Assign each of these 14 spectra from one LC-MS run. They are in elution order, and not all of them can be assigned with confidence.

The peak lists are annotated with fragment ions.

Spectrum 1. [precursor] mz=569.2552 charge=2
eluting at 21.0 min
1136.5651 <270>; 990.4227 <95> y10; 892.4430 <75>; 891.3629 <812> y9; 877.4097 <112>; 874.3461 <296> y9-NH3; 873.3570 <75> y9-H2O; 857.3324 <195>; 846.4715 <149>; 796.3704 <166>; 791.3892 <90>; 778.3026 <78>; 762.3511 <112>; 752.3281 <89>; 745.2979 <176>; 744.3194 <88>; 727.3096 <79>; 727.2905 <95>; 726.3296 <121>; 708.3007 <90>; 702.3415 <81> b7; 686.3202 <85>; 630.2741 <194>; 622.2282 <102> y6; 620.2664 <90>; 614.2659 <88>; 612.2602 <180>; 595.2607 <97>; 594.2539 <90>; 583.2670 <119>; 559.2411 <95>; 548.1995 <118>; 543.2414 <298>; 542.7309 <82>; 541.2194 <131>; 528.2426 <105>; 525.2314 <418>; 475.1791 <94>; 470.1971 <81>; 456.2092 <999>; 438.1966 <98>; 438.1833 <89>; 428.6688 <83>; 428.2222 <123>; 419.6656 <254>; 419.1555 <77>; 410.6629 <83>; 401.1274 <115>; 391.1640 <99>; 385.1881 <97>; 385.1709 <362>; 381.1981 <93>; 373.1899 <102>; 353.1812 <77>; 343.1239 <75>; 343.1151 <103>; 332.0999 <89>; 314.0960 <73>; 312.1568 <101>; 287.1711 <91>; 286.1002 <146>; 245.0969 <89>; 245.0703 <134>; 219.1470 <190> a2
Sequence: FVPATDASSNE
Confidence in the match: 75%
Lower-ranked matches: another sequence or form - 25%

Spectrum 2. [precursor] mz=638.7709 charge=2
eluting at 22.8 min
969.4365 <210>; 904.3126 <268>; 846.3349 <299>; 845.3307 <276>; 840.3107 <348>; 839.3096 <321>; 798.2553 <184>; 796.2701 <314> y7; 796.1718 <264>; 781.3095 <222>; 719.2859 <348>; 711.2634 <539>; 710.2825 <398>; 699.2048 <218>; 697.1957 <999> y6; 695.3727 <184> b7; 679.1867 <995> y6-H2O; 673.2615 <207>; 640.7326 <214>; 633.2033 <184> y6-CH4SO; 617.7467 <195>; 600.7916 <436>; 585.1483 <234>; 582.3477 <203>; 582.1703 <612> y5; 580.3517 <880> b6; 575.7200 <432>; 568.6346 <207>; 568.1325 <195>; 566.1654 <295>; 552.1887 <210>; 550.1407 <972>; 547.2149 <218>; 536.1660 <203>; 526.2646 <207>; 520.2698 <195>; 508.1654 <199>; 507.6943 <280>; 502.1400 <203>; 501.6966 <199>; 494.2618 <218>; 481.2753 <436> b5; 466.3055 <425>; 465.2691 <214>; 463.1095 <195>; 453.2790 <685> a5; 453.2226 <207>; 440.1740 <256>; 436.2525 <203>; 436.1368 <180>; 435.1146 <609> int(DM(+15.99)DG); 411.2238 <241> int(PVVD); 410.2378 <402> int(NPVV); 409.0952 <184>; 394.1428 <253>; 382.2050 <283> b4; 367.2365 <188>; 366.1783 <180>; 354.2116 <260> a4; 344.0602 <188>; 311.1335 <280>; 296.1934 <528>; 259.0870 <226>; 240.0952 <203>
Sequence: VANPVVDM(+15.99)DGDE
Confidence in the match: 50%
Lower-ranked matches: another sequence or form - 50%

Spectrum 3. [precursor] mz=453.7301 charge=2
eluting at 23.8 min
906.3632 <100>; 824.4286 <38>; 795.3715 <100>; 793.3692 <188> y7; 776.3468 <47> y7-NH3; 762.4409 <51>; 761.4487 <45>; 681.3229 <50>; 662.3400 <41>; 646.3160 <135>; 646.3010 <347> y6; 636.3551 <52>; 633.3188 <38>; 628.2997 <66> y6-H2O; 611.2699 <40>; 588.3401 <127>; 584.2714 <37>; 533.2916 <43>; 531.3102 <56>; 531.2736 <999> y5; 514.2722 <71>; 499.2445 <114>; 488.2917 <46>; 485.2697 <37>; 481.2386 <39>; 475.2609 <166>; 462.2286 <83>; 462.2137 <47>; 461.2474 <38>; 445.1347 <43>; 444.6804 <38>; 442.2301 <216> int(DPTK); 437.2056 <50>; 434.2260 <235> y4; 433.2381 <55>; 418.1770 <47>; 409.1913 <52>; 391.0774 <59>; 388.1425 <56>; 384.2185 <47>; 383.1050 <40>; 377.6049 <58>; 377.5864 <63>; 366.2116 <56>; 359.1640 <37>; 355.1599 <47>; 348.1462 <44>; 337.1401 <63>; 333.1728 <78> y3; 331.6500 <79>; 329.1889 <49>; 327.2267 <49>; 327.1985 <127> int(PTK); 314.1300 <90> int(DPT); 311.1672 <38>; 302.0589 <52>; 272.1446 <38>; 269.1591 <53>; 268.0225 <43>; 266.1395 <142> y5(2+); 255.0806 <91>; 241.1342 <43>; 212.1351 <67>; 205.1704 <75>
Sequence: LFDPTKGE
Confidence in the match: 99%
Elemental formula: C41H63N9O14
Matched intensity: 45%
Bond coverage: 5 of 7
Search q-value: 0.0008
Protein's organism: Caulobacter vibrioides
Peptide ends: one end was not made by the enzyme

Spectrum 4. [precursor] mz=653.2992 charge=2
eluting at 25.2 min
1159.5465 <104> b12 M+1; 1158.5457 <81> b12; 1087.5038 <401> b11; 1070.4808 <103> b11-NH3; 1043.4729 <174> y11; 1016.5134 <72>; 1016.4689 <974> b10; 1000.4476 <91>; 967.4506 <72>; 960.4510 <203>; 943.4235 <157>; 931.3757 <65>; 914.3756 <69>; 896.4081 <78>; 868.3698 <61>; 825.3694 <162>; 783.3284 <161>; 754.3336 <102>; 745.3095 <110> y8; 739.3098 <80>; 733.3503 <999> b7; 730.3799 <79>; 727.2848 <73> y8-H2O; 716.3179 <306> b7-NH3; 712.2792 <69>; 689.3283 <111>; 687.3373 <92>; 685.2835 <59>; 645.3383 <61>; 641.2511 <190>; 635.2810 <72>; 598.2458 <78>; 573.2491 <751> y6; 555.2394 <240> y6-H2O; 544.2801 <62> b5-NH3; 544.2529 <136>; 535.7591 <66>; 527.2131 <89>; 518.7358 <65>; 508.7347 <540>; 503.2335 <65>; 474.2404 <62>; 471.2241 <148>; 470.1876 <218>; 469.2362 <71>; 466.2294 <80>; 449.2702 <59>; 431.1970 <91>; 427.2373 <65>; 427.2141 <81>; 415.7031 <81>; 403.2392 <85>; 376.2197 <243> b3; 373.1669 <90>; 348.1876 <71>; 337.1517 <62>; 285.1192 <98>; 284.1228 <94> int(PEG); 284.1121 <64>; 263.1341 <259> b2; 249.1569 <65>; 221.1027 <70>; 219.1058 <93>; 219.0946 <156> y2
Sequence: VYLANGDPEGAAE
Confidence in the match: 99%
Elemental formula: C56H84N14O22
Matched intensity: 52%
Bond coverage: 7 of 12
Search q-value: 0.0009
Protein's organism: Caulobacter vibrioides
Peptide ends: one end was not made by the enzyme

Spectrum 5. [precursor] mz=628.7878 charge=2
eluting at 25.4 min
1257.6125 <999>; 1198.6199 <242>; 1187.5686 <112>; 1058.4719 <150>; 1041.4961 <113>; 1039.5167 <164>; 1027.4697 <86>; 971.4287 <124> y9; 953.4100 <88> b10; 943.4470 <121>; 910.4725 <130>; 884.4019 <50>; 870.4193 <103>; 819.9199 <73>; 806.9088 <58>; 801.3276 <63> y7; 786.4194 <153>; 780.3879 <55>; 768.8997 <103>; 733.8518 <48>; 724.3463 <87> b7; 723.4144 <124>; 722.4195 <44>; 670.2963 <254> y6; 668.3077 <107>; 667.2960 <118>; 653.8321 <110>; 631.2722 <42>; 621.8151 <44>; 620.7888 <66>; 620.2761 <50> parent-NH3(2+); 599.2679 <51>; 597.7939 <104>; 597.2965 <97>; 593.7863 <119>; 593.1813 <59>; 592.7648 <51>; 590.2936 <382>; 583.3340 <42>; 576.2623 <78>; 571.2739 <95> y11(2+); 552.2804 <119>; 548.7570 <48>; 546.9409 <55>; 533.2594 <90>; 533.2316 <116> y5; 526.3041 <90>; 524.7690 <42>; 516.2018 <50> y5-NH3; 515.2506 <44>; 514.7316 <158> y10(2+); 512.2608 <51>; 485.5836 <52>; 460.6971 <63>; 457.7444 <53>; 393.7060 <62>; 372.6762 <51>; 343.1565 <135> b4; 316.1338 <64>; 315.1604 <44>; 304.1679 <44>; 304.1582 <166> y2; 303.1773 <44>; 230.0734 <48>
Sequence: DLGGLMHGGDQ(+0.98)R
Confidence in the match: 99%
Elemental formula: C50H81N17O19S
Matched intensity: 20%
Bond coverage: 8 of 11
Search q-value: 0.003
Protein's organism: Caulobacter vibrioides

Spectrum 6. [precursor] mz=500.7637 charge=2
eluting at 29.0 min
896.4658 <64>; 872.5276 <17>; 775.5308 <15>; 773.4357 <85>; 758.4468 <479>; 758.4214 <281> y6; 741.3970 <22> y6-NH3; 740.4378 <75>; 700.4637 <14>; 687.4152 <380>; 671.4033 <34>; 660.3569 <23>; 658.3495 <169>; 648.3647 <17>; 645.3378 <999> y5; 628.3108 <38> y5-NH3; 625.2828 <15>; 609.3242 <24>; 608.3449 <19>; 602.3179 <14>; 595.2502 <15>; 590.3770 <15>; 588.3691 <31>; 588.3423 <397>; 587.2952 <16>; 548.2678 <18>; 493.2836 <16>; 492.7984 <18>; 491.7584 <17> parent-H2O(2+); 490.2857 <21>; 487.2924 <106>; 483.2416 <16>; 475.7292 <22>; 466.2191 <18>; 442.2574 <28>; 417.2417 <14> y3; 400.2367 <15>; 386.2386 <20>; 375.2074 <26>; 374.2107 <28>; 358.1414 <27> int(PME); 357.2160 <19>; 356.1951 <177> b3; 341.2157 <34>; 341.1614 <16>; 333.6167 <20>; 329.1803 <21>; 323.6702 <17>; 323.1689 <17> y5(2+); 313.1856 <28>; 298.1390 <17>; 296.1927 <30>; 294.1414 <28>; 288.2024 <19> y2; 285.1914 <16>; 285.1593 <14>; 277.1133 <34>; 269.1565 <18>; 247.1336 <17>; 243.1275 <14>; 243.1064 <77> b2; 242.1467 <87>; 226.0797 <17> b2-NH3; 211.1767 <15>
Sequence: NQLPMELR
Confidence in the match: 80%
Lower-ranked matches: another sequence or form - 20%

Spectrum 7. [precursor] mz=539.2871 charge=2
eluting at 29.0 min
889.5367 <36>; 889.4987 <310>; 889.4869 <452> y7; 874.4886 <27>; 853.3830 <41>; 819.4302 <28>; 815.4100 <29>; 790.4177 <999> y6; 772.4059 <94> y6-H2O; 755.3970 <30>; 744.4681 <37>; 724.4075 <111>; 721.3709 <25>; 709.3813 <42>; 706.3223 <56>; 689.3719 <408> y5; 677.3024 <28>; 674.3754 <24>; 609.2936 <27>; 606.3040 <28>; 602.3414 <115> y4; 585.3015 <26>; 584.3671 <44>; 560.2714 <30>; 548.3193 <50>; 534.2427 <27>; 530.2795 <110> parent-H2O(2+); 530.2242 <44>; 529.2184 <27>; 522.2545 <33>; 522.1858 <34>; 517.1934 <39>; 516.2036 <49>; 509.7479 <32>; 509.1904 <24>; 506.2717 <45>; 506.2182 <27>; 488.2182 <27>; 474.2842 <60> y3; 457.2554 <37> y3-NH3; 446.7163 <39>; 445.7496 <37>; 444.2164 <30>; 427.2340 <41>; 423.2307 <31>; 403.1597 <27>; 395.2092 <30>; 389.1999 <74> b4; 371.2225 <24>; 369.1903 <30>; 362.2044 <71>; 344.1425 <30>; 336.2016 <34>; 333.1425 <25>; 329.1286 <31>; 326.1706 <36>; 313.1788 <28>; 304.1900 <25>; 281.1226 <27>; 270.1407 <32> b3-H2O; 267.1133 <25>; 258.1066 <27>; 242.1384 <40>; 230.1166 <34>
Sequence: STVTSQLWR
Confidence in the match: 99%
Elemental formula: C47H76N14O15
Matched intensity: 52%
Bond coverage: 5 of 8
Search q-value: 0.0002
Protein's organism: Caulobacter vibrioides
Peptide ends: one end was not made by the enzyme

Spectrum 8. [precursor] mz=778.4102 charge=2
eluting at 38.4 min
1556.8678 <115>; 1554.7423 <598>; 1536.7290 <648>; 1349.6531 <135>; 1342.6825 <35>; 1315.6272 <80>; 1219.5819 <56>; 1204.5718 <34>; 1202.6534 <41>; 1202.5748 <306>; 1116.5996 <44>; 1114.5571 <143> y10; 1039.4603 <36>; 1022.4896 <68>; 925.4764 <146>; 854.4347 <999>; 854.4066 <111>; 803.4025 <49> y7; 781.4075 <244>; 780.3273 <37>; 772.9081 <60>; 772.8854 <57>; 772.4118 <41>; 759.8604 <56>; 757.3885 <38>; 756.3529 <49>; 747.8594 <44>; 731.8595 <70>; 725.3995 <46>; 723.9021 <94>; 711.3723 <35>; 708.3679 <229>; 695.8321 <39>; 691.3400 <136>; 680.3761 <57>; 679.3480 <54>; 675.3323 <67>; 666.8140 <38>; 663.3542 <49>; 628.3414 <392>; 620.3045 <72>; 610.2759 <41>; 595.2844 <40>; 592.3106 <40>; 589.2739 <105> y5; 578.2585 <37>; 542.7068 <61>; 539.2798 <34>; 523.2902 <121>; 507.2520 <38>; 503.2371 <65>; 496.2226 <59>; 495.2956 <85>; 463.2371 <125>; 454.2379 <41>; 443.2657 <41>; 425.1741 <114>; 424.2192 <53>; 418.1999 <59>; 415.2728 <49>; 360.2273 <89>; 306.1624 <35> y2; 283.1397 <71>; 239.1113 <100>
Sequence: ITGVAPDVTIPADMR
Confidence in the match: 40%
Lower-ranked matches: another sequence or form - 60%

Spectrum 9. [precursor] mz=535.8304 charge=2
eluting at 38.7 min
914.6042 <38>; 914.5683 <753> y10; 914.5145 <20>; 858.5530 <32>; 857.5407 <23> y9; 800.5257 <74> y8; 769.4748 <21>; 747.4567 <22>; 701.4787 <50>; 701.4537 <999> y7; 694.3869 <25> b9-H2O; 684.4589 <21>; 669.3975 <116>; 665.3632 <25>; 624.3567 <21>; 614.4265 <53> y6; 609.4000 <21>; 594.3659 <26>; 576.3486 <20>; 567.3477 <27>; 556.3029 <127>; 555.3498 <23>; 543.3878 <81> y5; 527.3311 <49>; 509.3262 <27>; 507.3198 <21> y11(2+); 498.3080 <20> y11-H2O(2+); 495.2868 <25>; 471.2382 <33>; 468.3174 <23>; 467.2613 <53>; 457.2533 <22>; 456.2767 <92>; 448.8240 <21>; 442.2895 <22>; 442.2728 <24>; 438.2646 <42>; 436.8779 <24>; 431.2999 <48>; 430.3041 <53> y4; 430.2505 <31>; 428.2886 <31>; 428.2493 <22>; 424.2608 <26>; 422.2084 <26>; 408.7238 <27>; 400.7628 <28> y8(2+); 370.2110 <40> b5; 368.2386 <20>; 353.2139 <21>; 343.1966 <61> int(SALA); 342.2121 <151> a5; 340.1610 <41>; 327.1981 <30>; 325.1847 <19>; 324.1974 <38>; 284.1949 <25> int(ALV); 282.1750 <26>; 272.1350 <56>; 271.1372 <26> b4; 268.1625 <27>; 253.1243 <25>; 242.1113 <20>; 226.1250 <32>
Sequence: GVGGVSALALVK
Confidence in the match: 99%
Elemental formula: C48H87N13O14
Matched intensity: 60%
Bond coverage: 8 of 11
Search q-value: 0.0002
Protein's organism: Caulobacter vibrioides
Peptide ends: one end was not made by the enzyme

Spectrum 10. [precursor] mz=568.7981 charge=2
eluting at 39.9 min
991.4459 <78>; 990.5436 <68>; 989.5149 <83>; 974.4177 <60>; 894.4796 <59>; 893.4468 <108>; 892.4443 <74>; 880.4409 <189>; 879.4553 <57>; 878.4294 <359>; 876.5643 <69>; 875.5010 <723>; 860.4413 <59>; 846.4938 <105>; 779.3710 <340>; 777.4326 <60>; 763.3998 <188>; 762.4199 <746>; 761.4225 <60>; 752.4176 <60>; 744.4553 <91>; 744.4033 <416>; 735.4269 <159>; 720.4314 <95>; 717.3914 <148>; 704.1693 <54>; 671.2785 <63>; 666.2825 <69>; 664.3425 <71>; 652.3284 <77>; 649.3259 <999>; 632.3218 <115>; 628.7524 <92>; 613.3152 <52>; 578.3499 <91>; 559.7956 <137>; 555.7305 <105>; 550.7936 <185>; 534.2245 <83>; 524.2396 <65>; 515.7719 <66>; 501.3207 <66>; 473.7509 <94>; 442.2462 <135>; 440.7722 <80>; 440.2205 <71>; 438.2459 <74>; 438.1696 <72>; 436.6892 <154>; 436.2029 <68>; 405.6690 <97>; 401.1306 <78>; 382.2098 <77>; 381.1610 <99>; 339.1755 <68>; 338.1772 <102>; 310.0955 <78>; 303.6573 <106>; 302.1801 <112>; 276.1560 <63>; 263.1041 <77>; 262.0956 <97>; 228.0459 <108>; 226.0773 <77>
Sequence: unidentified

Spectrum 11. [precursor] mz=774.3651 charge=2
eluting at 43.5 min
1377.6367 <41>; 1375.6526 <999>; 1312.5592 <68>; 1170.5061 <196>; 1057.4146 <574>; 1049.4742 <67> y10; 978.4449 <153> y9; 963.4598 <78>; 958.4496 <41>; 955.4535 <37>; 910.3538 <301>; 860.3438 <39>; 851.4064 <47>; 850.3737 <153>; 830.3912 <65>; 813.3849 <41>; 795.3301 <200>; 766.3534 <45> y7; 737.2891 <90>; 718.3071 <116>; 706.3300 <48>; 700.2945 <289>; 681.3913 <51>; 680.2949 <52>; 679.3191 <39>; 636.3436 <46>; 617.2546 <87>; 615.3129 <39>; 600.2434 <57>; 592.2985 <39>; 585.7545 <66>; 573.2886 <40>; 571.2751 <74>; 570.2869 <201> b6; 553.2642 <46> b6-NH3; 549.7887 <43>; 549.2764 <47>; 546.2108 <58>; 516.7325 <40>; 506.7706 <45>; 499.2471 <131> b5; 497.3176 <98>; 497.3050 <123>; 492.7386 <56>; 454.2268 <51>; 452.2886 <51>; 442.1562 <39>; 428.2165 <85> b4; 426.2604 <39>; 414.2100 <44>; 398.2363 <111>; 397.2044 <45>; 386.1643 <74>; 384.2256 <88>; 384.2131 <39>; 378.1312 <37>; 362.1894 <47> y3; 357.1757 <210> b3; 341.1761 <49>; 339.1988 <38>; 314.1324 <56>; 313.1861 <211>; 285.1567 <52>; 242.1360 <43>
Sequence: DQLAAAPDFDAATLE
Confidence in the match: 85%
Lower-ranked matches: another sequence or form - 15%
Elemental formula: C67H102N16O26
Matched intensity: 15%
Bond coverage: 6 of 14
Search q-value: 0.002
Protein's organism: Caulobacter vibrioides
Peptide ends: one end was not made by the enzyme

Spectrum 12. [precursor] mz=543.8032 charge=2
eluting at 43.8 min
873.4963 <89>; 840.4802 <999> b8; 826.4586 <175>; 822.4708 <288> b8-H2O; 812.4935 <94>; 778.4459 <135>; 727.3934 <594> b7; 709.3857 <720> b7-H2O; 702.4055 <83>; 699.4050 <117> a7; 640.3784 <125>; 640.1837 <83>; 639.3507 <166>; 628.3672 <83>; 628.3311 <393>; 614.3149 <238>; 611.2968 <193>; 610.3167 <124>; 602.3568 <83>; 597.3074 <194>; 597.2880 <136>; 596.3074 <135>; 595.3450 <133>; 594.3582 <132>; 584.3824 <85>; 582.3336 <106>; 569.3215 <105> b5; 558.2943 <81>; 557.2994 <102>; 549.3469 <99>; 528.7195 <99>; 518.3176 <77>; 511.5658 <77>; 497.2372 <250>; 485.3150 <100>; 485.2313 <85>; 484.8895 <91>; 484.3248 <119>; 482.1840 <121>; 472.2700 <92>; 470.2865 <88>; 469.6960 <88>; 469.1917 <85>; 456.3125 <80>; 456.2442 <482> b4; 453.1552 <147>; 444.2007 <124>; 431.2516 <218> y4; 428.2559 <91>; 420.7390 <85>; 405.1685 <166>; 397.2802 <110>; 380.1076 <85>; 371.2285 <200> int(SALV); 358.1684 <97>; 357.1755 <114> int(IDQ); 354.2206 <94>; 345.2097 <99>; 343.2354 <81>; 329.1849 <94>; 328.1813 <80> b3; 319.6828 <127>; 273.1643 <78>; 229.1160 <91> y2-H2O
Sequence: VIDQISALVE
Confidence in the match: 99%
Elemental formula: C48H83N11O17
Matched intensity: 39%
Bond coverage: 6 of 9
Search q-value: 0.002
Protein's organism: Caulobacter vibrioides
Peptide ends: one end was not made by the enzyme

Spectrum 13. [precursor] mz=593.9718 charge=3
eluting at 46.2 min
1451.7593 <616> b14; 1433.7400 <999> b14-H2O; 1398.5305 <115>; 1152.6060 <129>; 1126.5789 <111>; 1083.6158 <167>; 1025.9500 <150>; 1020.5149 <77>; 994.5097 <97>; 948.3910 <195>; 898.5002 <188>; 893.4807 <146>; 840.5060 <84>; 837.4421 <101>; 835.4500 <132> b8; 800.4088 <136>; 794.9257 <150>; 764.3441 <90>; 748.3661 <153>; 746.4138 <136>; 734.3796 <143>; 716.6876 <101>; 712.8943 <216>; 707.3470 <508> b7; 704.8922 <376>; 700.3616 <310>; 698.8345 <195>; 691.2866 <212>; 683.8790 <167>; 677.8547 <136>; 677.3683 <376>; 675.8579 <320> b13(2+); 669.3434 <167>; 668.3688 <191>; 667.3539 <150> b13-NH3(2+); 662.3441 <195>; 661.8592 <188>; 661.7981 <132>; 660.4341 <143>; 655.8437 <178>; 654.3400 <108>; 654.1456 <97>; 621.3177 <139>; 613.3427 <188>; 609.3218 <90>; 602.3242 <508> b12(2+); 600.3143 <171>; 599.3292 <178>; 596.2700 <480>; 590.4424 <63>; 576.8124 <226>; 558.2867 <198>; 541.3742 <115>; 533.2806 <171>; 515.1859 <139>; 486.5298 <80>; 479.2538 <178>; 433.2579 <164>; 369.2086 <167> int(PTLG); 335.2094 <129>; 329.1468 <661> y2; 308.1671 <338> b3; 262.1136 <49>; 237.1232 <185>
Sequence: AHVGNDIKPTLGFTYF
Confidence in the match: 65%
Lower-ranked matches: another sequence or form - 35%

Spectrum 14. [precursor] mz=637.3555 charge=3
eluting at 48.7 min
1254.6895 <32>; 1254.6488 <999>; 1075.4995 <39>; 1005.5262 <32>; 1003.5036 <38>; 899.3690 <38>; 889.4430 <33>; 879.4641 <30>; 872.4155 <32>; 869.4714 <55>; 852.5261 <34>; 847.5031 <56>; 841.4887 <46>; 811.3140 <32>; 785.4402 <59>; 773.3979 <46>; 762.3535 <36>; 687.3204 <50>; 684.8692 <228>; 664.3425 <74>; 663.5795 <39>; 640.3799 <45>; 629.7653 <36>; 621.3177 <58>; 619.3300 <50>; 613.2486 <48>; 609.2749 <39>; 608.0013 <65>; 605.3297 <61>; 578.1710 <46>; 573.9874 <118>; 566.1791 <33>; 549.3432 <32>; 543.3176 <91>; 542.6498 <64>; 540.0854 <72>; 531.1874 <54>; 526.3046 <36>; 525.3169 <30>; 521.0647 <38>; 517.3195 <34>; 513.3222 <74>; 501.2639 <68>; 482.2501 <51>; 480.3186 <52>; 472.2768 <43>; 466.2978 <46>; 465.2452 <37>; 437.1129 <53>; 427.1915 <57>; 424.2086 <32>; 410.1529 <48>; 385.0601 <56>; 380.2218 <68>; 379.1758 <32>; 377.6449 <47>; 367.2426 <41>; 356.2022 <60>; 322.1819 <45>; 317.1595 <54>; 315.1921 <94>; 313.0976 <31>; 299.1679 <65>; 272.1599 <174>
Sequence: not identified

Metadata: Sample source (organism): Caulobacter vibrioides NA1000. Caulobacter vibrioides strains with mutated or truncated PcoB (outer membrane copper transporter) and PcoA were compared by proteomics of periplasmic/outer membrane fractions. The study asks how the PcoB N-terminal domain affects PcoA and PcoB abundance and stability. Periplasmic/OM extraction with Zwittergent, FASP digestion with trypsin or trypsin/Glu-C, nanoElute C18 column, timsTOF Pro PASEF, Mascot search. Conditions of this sample: strain: NA1000; medium: PYE. Digestion: trypsin. The peptides were measured on timsTOF Pro.